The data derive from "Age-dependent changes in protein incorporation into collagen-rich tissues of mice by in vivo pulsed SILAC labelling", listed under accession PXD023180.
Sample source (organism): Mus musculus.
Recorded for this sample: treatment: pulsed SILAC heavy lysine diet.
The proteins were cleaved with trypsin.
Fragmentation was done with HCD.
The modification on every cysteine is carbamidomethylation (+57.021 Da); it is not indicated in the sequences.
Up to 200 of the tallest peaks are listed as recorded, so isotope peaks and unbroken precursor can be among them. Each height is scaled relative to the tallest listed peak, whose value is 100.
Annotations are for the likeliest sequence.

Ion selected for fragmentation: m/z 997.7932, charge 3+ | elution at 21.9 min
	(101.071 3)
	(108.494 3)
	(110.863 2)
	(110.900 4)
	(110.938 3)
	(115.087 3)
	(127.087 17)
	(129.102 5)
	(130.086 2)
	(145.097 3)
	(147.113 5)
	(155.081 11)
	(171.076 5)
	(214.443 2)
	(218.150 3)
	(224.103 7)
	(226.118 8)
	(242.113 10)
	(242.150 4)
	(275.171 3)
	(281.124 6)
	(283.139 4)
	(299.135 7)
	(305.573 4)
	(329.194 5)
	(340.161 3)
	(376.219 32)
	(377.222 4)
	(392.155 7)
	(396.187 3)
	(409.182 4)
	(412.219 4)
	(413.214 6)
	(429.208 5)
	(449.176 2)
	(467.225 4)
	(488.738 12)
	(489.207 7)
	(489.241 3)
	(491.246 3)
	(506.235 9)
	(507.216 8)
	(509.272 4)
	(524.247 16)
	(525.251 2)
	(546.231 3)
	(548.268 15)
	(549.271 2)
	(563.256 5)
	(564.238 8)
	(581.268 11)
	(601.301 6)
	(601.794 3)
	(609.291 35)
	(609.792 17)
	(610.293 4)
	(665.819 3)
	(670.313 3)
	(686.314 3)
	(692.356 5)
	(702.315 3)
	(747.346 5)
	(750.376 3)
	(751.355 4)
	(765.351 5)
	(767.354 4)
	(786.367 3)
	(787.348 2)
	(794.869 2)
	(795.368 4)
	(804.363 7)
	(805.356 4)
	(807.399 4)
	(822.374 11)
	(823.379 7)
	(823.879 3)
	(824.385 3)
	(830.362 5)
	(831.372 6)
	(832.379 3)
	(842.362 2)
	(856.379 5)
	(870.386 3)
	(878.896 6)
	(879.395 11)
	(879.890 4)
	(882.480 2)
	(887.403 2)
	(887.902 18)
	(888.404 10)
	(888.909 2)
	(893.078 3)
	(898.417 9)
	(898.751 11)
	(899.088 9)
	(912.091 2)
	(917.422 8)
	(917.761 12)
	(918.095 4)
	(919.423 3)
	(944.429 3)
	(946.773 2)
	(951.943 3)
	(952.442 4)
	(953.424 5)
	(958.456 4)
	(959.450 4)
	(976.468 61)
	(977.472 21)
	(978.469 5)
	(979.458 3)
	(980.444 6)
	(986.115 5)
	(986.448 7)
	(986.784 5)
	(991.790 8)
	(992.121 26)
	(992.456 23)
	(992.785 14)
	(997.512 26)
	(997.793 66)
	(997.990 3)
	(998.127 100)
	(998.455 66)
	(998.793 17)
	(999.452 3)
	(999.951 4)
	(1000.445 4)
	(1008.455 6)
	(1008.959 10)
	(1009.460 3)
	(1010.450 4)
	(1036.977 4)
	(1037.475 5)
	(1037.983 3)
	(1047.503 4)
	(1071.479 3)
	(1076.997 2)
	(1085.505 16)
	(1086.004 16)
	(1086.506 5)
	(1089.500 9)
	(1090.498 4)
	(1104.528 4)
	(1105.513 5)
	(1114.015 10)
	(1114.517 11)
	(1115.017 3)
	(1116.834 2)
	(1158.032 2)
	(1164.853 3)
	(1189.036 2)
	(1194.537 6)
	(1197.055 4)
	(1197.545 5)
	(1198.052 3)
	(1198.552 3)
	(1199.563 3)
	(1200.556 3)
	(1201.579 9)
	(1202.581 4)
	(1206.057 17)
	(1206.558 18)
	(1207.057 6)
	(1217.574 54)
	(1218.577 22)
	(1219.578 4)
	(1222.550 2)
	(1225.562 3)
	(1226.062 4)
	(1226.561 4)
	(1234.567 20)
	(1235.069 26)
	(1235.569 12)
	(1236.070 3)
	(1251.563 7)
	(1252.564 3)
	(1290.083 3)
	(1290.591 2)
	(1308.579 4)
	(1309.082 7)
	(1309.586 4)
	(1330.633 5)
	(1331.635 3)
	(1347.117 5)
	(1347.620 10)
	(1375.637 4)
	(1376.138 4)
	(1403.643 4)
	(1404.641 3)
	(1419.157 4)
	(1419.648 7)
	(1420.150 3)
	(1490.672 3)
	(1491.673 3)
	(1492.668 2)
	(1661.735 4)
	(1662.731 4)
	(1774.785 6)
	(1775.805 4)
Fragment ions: no ion series assigned
Sequence: no reliable match
Measured neutral mass: 2990.358 Da